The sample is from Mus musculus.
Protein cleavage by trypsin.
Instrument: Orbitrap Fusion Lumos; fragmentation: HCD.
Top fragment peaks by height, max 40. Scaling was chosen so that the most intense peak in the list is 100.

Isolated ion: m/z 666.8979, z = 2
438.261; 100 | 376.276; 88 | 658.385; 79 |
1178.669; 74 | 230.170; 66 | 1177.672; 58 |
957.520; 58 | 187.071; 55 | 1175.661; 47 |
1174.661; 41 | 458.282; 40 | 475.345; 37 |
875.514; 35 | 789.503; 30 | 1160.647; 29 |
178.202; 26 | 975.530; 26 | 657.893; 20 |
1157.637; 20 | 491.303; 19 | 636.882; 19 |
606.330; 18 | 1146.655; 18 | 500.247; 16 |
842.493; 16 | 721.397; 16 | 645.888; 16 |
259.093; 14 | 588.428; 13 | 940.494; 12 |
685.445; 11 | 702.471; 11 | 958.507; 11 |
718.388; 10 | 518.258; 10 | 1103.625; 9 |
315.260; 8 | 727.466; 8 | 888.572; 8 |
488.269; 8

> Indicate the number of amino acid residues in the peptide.
Its length is 7 residues.

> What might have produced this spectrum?
- (tmt)-LDLRDDK(tmt), probability 95%

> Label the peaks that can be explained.
230.170  cleaved tag
315.260  a1
376.276  y1
438.261  y5^2+
458.282  b2
491.303  y2
500.247  internal DLRD
606.330  y3
657.893  parent-18^2+
658.385  parent-17^2+
727.466  b4
842.493  b5
875.514  y5
940.494  b6-17
957.520  b6

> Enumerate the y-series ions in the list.
y1, y2, y3 and y5.

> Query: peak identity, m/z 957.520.
Ion: b6. m/z: 957.520. Corresponds to the first 6 residues (LDLRDD), charge 1+.

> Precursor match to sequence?
The mass error is -0.2 ppm, as the calculated m/z is 666.8980.